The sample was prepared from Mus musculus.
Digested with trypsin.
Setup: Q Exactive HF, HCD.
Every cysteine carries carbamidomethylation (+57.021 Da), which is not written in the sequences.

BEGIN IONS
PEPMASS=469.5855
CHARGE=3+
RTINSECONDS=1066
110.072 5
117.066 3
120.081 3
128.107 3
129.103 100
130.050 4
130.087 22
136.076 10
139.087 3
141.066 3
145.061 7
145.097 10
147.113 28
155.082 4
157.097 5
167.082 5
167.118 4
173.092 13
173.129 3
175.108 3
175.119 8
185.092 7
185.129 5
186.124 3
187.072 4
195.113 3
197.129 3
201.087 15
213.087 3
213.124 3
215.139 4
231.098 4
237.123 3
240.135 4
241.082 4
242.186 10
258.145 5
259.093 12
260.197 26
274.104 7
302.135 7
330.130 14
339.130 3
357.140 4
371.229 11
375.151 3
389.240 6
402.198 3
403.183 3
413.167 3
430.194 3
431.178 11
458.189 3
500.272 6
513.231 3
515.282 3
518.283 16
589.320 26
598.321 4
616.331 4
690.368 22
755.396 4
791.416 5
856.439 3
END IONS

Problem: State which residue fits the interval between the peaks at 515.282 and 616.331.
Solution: The residue mass of threonine (T) is 101.048, which matches the gap of 101.049.

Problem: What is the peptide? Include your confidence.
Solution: LKSGETTTAEEIK, probability 0.99

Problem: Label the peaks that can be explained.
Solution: 129.103 y1-H2O, 147.113 y1, 260.197 y2, 589.320 y5, 690.368 y6, 130.087 y1-NH3, 518.283 y4, 330.130 int. AEE, 431.178 int. TAEE, 371.229 y3-H2O, 242.186 b2, 302.135 int. TAE, 274.104 int. SGE, 389.240 y3, 500.272 y4-H2O, 791.416 y7, 258.145 b5 2+, 598.321 b6-H2O, 616.331 b6, 402.198 int. KSGE, 515.282 b5, 403.183 int. TTAE, 375.151 int. SGET